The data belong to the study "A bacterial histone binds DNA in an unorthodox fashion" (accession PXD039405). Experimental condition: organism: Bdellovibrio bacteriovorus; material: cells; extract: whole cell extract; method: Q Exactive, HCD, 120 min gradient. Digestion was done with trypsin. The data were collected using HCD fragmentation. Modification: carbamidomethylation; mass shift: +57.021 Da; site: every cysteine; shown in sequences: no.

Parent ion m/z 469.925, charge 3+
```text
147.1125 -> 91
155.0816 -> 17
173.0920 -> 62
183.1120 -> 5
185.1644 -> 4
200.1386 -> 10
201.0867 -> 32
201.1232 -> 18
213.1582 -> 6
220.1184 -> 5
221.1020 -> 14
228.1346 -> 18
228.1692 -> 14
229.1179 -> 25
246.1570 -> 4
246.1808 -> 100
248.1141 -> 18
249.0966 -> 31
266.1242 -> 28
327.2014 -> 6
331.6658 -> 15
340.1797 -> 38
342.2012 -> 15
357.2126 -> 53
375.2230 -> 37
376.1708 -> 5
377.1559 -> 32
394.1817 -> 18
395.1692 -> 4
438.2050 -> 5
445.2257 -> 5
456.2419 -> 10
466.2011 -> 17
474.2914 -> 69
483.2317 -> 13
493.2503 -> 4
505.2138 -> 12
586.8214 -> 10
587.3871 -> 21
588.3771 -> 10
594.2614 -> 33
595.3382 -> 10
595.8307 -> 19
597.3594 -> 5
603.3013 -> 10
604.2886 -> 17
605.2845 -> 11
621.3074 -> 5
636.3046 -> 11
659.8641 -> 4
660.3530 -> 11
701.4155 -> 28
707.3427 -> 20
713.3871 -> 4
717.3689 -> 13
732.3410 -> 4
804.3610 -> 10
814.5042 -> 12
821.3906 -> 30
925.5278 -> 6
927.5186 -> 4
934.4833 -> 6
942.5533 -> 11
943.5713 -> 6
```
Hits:
1) AEQHQLNIVEVK | 0.99
Formula: C61H102N18O20
Bond coverage: 9 of 11
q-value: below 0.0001
Species: Bdellovibrio bacteriovorus
Measured neutral mass: 1406.753 Da
Peak annotations: 147.1125 y1, 173.0920 a2, 185.1644 internal-IV-CO, 200.1386 internal-LN-CO, 201.0867 b2, 201.1232 internal-VE-CO, 213.1582 internal-IV, 228.1346 internal-LN, 228.1692 y2-H2O, 229.1179 internal-VE, 246.1808 y2, 266.1242 internal-QH, 327.2014 internal-NIV, 342.2012 y6-H2O++, 357.2126 y3-H2O, 375.2230 y3, 377.1559 internal-EQH-H2O, 394.1817 internal-QHQ, 395.1692 internal-EQH, 456.2419 internal-NIVE, 466.2011 b4, 474.2914 y4, 493.2503 internal-HQLN, 594.2614 b5, 595.3382 y10-H2O++, 595.8307 y10-NH3++, 659.8641 y11-H2O++, 660.3530 y11-NH3++, 701.4155 y6, 707.3427 b6, 804.3610 b7-NH3, 814.5042 y7, 821.3906 b7, 925.5278 y8-NH3, 934.4833 b8, 942.5533 y8